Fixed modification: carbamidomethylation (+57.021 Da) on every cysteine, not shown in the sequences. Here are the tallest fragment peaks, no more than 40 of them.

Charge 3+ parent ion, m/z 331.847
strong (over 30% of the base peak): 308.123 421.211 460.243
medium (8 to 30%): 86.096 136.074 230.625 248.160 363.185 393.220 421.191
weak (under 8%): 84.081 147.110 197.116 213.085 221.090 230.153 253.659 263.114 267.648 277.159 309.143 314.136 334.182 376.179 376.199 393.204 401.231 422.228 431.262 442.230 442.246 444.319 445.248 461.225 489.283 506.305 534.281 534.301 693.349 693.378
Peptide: SGYLLPDTK 0.99
Modifications: none; Chemical formula: C45H72N10O15; Share of listed intensity explained: 81%; Cleavages seen: 6 of 8; Protein: Endoplasmin (HSP90B1, P14625); Location: 725-733; Species: Homo sapiens; Measured neutral mass: 992.519 Da; Order not shown by the fragments: S1-Y3
Peak annotations:
147.110  y1
248.160  y2
363.185  y3
460.243  y4
230.625  y4 2+
308.123  b3
421.211  b4
534.301  b5
230.153  y2-H2O
442.230  y4-H2O
221.090  int GY
314.136  int PDT
84.081  imm(K-NH3)
86.096  imm(L/I)
136.074  imm(Y)

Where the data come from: organism=Homo sapiens. Conditions of this sample: strain: 585A1 induced pluripotent stem cell line; material: cells. The protease here was trypsin. These spectra were measured on TripleTOF 5600.